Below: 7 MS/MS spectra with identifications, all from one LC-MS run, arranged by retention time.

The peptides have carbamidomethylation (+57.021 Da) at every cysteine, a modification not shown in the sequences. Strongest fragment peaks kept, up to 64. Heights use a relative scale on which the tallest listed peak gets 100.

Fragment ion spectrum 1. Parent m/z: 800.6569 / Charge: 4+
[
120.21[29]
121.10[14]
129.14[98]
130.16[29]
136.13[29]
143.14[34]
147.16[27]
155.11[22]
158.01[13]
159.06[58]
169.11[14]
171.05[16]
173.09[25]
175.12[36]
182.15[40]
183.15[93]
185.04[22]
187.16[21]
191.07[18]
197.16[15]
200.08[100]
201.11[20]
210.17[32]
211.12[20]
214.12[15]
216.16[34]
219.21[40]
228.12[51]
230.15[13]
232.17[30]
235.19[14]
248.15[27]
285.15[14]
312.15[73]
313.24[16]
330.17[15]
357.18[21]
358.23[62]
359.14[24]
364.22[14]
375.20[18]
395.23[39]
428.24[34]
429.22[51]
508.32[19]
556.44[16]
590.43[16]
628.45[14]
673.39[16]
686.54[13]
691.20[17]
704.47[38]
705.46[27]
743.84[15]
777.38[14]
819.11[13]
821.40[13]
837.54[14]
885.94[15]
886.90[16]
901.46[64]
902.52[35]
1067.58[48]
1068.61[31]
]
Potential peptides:
  QVFAVGLNYDDHATESGLSKPEHPVIFTK (prob. 0.90)
Theoretical neutral mass: 3198.5986 Da; Error: -0.0 ppm; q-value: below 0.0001
Identified fragments: 200.08 (a2); 129.14 (y1-H2O); 228.12 (b2); 1067.58 (y9); 395.23 (y3); 704.47 (y6); 428.24 (b4-H2O); 210.17 (b2-H2O); 1068.61 (y9 M+1); 136.13 (Imm-Y); 120.21 (Imm-F); 248.15 (y2); 147.16 (y1); 357.18 (b3-H2O); 508.32 (y4); 375.20 (b3); 590.43 (y5-NH3); 885.94 (y16 2+ or y24 3+); 230.15 (y2-H2O)

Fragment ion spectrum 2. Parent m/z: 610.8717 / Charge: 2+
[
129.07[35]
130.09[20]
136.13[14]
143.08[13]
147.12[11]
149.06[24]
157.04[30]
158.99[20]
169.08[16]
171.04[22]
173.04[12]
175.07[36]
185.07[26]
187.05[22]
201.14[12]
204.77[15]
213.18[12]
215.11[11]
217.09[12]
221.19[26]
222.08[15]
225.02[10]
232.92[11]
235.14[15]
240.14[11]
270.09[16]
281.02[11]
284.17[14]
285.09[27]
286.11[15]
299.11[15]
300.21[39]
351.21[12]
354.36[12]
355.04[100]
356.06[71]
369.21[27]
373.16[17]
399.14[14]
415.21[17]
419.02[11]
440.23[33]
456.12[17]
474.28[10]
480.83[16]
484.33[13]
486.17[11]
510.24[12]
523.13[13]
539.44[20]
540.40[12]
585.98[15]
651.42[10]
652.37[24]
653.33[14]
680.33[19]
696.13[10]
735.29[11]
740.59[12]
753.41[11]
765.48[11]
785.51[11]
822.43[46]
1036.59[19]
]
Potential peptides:
  LADVGILVAPPR (prob. 0.99)
Theoretical neutral mass: 1219.7289 Da; Error: -0.0 ppm; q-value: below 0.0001
Identified fragments: 822.43 (y8); 300.21 (b3); 175.07 (y1); 440.23 (y4); 157.04 (y1-H2O or a2); 369.21 (y3); 185.07 (b2); 652.37 (y6); 539.44 (y5); 1036.59 (y10); 456.12 (b5); 399.14 (b4); 653.33 (y6 M+1); 351.21 (y3-H2O); 765.48 (y7)

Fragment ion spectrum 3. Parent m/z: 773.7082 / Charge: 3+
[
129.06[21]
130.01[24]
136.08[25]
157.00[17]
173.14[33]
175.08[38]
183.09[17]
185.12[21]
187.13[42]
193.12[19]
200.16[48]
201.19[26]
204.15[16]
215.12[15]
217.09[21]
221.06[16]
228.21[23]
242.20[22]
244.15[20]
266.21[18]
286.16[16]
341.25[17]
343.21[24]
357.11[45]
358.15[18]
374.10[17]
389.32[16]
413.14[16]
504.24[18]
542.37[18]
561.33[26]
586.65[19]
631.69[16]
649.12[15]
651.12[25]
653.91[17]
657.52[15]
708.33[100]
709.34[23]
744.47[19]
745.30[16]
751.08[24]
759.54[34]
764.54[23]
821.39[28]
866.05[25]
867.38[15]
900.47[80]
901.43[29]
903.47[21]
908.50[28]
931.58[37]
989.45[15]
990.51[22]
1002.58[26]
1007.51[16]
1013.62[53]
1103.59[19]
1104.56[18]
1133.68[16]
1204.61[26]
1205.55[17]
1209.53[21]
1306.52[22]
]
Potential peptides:
  SLLARDEDLPSGDELGAEFER (prob. 0.90)
Theoretical neutral mass: 2318.1026 Da; Error: +0.1 ppm; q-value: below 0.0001
Identified fragments: 708.33 (y6); 900.47 (b8); 1013.62 (b9); 175.08 (y1); 173.14 (a2); 901.43 (b8 M+1); 821.39 (y7); 709.34 (y6 M+1); 1306.52 (y12); 1209.53 (y11); 183.09 (b2-H2O); 653.91 (y12 2+); 286.16 (a3 or y2-H2O)

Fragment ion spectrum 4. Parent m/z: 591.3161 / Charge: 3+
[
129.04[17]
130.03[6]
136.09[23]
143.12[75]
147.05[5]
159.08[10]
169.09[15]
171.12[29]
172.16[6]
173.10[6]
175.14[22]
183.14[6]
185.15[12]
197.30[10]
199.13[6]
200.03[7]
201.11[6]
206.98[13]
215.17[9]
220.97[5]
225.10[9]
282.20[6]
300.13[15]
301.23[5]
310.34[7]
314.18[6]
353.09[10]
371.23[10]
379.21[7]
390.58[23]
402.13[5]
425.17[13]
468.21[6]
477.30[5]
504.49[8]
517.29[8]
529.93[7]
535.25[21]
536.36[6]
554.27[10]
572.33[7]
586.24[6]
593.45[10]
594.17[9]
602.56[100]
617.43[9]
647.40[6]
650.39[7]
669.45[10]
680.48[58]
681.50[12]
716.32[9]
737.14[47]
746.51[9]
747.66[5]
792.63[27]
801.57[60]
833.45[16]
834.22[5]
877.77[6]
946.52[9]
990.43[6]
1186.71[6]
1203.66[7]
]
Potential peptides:
  AVELGVPVLDEDGFRR (prob. 0.99)
Theoretical neutral mass: 1770.9264 Da; Error: +0.0 ppm; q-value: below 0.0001
Identified fragments: 602.56 (y10 2+); 143.12 (a2); 801.57 (y14 2+); 680.48 (y12 2+); 737.14 (y13 2+); 171.12 (b2); 792.63 (y14-H2O 2+); 175.14 (y1); 535.25 (y4); 300.13 (b3); 554.27 (y9 2+); 593.45 (y10-H2O 2+); 504.49 (y8 2+); 517.29 (y4-H2O); 650.39 (y5); 1203.66 (y10); 536.36 (y4 M+1); 314.18 (y2-NH3); 990.43 (y8-NH3); 282.20 (b3-H2O); 402.13 (y10 3+)

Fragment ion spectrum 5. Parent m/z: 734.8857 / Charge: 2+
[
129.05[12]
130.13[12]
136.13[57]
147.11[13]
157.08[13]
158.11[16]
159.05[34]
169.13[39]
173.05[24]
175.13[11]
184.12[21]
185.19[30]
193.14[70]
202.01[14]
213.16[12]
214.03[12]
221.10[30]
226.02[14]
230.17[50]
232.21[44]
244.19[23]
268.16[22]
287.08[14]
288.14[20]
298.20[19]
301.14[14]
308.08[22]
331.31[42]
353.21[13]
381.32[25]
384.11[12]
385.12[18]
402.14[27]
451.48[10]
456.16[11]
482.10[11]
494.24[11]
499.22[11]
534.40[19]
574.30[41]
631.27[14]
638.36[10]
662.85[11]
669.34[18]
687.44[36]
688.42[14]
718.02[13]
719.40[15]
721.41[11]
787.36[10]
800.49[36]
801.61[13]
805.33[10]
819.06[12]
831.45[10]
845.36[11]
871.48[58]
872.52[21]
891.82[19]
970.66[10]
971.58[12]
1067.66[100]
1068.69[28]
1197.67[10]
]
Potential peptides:
  NDGDPVALLGSVSPK (prob. 0.99)
Theoretical neutral mass: 1467.7569 Da; Error: -0.1 ppm; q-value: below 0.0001
Identified fragments: 1067.66 (y11); 871.48 (y9); 230.17 (b2); 331.31 (y3); 574.30 (y6); 687.44 (y7); 800.49 (y8); 1068.69 (y11 M+1); 402.14 (b4); 244.19 (y2); 872.52 (y9 M+1); 534.40 (y11 2+); 669.34 (b7); 385.12 (b4-NH3); 688.42 (y7 M+1); 287.08 (b3); 202.01 (a2); 801.61 (y8 M+1); 147.11 (y1); 130.13 (y1-NH3); 129.05 (y1-H2O); 213.16 (b2-NH3); 384.11 (b4-H2O); 482.10 (b5-NH3); 499.22 (b5); 970.66 (y10); 1197.67 (a13)

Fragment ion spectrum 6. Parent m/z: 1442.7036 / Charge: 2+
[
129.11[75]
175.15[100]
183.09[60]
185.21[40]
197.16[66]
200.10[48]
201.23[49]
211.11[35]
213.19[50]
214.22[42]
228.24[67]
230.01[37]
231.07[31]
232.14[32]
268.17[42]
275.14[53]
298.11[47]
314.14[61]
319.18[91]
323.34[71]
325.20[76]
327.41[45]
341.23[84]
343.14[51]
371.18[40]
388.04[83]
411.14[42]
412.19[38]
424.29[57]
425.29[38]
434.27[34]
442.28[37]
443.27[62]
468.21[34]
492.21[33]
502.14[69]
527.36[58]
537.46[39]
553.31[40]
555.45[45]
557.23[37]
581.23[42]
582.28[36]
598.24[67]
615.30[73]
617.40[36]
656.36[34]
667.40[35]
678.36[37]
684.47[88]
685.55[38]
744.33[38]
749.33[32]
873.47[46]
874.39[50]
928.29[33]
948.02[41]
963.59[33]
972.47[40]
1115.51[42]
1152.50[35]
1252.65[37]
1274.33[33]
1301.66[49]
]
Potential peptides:
  KIVTIEPSLSTEGNNWEIEYFDSGR (prob. 0.99)
Theoretical neutral mass: 2883.3927 Da; Error: -0.0 ppm; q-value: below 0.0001
Identified fragments: 175.15 (y1); 319.18 (y3); 684.47 (b6); 341.23 (b3); 424.29 (b4-H2O); 1301.66 (y10); 873.47 (y7); 555.45 (b5); 581.23 (y5); 1115.51 (y9); 685.55 (b6 M+1); 744.33 (y6); 442.28 (b4); 667.40 (b6-NH3); 434.27 (y4); 963.59 (b9-H2O); 232.14 (y2)

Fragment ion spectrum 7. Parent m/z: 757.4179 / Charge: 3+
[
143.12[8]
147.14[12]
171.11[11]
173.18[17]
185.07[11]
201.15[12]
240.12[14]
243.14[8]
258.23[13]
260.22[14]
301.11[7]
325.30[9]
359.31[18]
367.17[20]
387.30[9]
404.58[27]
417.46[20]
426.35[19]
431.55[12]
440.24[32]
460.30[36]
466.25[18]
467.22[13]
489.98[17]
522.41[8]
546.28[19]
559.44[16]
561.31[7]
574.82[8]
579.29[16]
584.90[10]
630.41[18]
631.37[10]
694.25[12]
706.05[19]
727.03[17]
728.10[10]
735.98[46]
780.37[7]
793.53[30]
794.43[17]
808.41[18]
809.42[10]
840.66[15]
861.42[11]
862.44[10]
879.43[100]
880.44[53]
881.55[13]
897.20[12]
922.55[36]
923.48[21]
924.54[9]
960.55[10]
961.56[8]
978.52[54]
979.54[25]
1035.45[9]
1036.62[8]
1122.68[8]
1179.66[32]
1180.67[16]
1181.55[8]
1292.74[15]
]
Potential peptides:
  TAGHVIDNAVLGSIEYAVTVLK (prob. 0.99)
Theoretical neutral mass: 2269.2318 Da; Error: +0.0 ppm; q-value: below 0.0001
Identified fragments: 879.43 (b9); 978.52 (b10); 880.44 (b9 M+1); 460.30 (y4); 922.55 (y8); 440.24 (b9 2+); 1179.66 (y11); 793.53 (y7); 979.54 (b10 M+1); 923.48 (y8 M+1); 367.17 (b4); 546.28 (b11 2+); 630.41 (y6); 808.41 (b8); 466.25 (b5); 359.31 (y3); 173.18 (b2); 489.98 (b10 2+); 794.43 (y7 M+1); 559.44 (y5); 579.29 (b6); 1180.67 (y11 M+1); 1292.74 (y12); 260.22 (y2); 897.20 (b18-H2O 2+); 147.14 (y1); 694.25 (b7 or y20-H2O 3+); 861.42 (b9-H2O); 809.42 (b8 M+1); 960.55 (b10-H2O); 1122.68 (y10); 574.82 (b12 2+); 243.14 (y2-NH3); 561.31 (b6-H2O)

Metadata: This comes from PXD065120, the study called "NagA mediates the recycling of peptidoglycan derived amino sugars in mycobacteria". The biological source of the sample is Mycolicibacterium smegmatis. Digest: trypsin. Analysis was carried out on Orbitrap Fusion. Fragment masses are of low resolution, good to about 0.5 m/z.